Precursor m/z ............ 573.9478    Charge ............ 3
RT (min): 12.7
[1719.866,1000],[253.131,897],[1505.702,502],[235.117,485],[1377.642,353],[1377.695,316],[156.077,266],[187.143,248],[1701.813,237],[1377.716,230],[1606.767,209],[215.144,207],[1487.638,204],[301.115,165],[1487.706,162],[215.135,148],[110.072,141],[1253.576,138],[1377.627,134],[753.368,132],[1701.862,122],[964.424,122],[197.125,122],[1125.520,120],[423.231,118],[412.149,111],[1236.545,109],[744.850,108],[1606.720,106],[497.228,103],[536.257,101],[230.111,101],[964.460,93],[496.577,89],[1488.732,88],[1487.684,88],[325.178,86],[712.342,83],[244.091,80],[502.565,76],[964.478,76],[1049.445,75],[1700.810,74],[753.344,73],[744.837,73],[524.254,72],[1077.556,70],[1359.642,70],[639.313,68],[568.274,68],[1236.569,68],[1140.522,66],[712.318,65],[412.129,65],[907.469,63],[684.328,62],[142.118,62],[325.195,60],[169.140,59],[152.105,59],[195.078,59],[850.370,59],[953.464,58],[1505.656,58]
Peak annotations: 156.077 [y1 +H], 253.131 [y2 +P], 423.231 [y4 +GI], 639.313 [y6 +TD], 964.460 [y9 +STH], 1077.556 [y10 +L], 1377.642 [y13 +GDQ], 1505.702 [y14 +Q], 753.344 [y14++], 502.565 [y14+++], 1606.767 [y15 +T], 536.257 [y15+++], 215.135 [b2 +LT], 235.117 [y2-H2O], 1359.642 [y13-H2O], 1487.684 [y14-H2O], 744.837 [y14-NH3++], 197.125 [b2-H2O], 325.195 [b3-H2O], 497.228 [b5-H2O], 187.143 [a2], 568.274 [parent-NH3+++], 301.115 [internal QGD], 110.072 [H immonium]
Peptide call: LTQGDQLSTHTDGIPH
Confidence: 0.99
Other contenders: none
Modifications: none | Formula: C72H114N22O27 | Precursor mass error: -0.5 ppm | Share of listed intensity explained: 47% | From protein: Lymphotoxin-alpha (LTA, P01374) | Protein positions: 175-190 | Precursor neutral mass: 1718.822 Da

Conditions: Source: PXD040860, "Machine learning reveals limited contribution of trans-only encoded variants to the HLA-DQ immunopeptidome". Organism(s): Homo sapiens. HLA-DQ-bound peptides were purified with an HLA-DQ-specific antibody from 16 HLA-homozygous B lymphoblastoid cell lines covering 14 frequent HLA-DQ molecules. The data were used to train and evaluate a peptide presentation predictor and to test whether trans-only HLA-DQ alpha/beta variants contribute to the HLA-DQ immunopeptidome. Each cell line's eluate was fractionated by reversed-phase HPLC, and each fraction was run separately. Experimental condition: run type: fraction series; strain: IHW09093; material: HLA-homozygous B lymphoblastoid cells; medium: RPMI with 15% fetal bovine serum and sodium pyruvate; extract: HLA-DQ-bound peptides (SPVL3 antibody affinity eluate); fraction: RP-HPLC fraction 18. The analysis was done without digesting the sample with a protease. Recorded on TripleTOF 5600.